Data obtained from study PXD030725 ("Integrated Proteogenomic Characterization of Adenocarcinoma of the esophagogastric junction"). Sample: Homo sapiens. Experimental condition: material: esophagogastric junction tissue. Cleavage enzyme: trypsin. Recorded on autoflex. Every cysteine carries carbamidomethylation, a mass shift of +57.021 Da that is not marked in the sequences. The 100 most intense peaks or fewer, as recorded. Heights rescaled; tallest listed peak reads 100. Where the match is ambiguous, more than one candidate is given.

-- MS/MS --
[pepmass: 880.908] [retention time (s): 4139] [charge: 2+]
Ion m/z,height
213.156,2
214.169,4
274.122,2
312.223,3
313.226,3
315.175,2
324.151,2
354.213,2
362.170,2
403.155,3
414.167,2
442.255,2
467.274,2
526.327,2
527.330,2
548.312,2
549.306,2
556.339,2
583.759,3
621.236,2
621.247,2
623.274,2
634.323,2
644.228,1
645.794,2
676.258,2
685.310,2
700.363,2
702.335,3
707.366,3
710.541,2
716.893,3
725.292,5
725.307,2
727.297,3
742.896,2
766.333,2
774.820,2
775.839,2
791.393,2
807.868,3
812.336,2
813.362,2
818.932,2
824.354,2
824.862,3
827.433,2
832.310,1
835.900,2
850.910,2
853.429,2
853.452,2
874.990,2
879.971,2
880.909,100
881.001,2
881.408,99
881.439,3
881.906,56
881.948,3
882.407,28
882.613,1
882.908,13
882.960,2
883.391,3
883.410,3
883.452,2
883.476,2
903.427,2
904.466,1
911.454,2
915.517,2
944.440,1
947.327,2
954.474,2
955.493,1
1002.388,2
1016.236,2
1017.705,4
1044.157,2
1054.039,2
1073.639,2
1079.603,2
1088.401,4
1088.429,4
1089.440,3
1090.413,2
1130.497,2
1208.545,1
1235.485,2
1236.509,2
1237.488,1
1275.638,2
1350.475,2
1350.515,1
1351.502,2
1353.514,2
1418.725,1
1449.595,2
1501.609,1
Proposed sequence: unidentified
Precursor neutral mass: 1759.801 Da